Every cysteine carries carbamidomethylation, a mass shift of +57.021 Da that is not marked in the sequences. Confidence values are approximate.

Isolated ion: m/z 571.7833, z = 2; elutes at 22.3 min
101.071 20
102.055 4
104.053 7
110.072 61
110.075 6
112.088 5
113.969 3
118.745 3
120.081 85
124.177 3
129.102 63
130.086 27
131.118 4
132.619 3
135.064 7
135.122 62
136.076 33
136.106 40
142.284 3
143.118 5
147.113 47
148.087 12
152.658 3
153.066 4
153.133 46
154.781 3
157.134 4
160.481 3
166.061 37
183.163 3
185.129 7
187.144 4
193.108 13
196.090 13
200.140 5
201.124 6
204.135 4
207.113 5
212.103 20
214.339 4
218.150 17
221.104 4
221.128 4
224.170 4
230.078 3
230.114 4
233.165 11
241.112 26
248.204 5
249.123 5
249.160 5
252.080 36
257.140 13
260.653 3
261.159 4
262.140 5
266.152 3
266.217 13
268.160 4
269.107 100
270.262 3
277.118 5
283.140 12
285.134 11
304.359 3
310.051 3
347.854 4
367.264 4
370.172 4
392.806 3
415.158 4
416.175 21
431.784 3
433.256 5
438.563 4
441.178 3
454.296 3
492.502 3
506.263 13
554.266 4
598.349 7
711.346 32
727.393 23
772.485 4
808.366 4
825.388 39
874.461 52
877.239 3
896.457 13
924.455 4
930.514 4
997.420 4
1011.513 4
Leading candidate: MHFESGSTLK[Label:13C(6)]
Match confidence: 99%
PTMs: a heavy SILAC label on K10 | Calculated mass: 1141.5533 Da | Backbone bonds with an ion: 8 of 9 | Protein's organism: Mus musculus | Stretches of unproven order: S5-G6
Annotated peaks: 102.06 [E immonium], 104.05 [M immonium], 110.07 [H immonium], 120.08 [F immonium], 135.12 [y1-H2O+], 136.11 [y1-NH3+], 153.13 [y1+], 241.11 [a2+], 248.20 [y2-H2O+], 266.22 [y2+], 269.11 [b2+], 367.26 [y3+], 416.18 [b3+], 454.30 [y4+], 506.26 [y9++], 598.35 [y6+], 727.39 [y7+], 874.46 [y8+], 1011.51 [y9+]

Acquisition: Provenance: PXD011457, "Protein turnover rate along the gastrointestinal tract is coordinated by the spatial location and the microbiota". Source organism: Mus musculus. Sample conditions: treatment: germ-free. Enzyme used for proteolysis: trypsin. Spectra were acquired by HCD fragmentation.